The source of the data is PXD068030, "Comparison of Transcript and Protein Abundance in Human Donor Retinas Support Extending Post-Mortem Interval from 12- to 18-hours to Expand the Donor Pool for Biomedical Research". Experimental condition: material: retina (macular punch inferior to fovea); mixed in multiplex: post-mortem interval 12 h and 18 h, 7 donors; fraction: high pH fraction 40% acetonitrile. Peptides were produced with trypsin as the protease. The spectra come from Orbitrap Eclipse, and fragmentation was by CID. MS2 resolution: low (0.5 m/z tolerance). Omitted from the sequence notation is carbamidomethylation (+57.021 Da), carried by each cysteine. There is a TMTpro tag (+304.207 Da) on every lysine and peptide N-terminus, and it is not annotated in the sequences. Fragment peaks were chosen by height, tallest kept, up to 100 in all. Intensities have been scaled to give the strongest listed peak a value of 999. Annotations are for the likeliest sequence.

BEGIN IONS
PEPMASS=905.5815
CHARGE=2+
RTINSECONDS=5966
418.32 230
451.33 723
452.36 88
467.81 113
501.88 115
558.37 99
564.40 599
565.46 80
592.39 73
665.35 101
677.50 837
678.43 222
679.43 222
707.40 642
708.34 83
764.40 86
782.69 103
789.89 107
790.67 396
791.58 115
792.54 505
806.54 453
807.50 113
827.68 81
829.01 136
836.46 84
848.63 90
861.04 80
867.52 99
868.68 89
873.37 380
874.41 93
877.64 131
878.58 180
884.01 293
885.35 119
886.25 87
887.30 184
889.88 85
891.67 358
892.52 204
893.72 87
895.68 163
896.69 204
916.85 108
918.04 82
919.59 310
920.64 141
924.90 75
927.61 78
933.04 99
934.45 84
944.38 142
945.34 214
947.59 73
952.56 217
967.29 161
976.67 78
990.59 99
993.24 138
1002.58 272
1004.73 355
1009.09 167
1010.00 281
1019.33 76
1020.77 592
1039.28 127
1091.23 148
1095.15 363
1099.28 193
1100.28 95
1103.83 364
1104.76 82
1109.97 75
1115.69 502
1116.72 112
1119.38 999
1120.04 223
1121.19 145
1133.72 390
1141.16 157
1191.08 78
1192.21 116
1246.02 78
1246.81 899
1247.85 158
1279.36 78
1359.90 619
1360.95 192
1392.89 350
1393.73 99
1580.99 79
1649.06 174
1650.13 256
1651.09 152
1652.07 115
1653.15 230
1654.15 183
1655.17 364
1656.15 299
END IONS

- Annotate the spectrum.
  y1 +K	451.33
y3 +LI	677.50
y4 +L	790.67
y5 +T	891.67
y6 +L	1004.73
y7 +V	1103.83
y10 +SSD	1392.89
b1 +L	418.32
b3 +SS	592.39
b4 +D	707.40
b5 +V	806.54
b6 +L	919.59
b7 +T	1020.77
b8 +L	1133.72
b9 +L	1246.81
b10 +I	1359.90
b7-H2O	1002.58
b8-H2O	1115.69
a4	679.43
y2 or a3	564.40
parent-H2O++	896.69
y1 iso1	452.36
y3 iso1	678.43
b4 iso1	708.34
y4 iso1	791.58
b5 iso1	807.50
y5 iso1	892.52
b6 iso1	920.64
y7 iso1	1104.76
b8-H2O iso1	1116.72
b9 iso1	1247.85
b10 iso1	1360.95
y10 iso1	1393.73

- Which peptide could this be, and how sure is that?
  LSSDVLTLLIK
Assignment confidence: 99%
Competing matches: none close

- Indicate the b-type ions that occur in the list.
  b1, b3, b4, b5, b6, b7, b8, b9 and b10.

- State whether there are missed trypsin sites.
  No.

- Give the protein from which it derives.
  Lon protease homolog, mitochondrial (LONP1, P36776), residues 691 to 701.